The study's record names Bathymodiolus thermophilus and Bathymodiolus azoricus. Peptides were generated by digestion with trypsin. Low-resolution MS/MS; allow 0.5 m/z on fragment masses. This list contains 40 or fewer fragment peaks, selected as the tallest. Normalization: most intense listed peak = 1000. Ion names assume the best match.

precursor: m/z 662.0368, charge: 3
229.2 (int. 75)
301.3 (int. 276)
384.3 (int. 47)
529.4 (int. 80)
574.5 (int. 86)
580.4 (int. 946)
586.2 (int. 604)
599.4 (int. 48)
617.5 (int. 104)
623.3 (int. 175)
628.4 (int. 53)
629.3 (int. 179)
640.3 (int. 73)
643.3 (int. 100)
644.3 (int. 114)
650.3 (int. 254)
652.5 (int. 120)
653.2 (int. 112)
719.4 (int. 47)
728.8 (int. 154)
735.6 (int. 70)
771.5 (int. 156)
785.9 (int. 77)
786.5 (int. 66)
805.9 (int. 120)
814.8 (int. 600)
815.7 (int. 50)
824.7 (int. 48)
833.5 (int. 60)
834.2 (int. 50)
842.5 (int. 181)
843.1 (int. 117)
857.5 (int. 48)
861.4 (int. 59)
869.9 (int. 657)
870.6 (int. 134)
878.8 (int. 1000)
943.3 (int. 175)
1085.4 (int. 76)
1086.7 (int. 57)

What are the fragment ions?
* 229.2 = b2
* 301.3 = y3
* 529.4 = y5
* 586.2 = y16+++
* 628.4 = y11++
* 629.3 = y17+++
* 640.3 = y6-H2O
* 719.4 = b13-H2O++
* 728.8 = b13++
* 735.6 = y13++
* 771.5 = y7
* 785.9 = y14++
* 814.8 = y15++
* 833.5 = b15-H2O++
* 842.5 = b15++
* 857.5 = b8
* 878.8 = y16++
* 943.3 = y17++

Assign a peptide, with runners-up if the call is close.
{"VEQGTTLKVEKLEVEPGK": "99%"}